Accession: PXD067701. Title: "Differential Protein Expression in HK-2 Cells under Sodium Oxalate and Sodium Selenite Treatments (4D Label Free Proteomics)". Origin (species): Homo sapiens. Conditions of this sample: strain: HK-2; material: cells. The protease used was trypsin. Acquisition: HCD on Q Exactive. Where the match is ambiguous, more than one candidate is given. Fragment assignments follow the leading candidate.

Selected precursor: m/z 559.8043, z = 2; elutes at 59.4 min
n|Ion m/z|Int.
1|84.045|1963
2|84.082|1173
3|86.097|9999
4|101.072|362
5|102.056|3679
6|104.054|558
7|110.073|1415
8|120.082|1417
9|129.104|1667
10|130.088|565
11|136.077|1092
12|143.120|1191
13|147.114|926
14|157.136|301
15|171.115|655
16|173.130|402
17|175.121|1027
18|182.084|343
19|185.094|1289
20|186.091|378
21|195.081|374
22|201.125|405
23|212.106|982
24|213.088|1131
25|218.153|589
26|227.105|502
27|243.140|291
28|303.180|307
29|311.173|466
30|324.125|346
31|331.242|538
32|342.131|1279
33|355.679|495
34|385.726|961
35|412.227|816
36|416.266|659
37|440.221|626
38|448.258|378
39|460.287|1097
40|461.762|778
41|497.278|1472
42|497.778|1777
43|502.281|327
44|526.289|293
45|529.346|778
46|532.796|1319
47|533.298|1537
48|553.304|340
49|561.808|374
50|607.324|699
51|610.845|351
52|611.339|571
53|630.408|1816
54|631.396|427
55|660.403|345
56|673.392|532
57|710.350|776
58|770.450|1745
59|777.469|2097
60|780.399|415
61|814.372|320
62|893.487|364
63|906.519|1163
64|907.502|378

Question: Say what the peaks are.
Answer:
175.121: y1+
303.180: y2+
416.266: y3+
529.346: y4+
630.408: y5+
777.469: y6+
906.519: y7+
502.281: y8++
213.088: b2+
342.131: b3+
195.081: b2-H2O+
324.125: b3-H2O+
185.094: a2+
84.045: imm(E-H2O)
86.097: imm(L/I)
101.072: imm(Q)
102.056: imm(E)
120.082: imm(F)

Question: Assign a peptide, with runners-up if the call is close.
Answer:
* DPEFTLLQR, probability 0.99

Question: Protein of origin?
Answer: WD repeat-containing protein 11 (WDR11, Q9BZH6), residues 904 to 912.

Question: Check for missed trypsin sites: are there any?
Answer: None present.

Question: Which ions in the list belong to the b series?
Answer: b2 and b3.

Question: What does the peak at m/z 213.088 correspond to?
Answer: At m/z 213.088: b2+, corresponding to the first 2 residues (DP), charge 1+.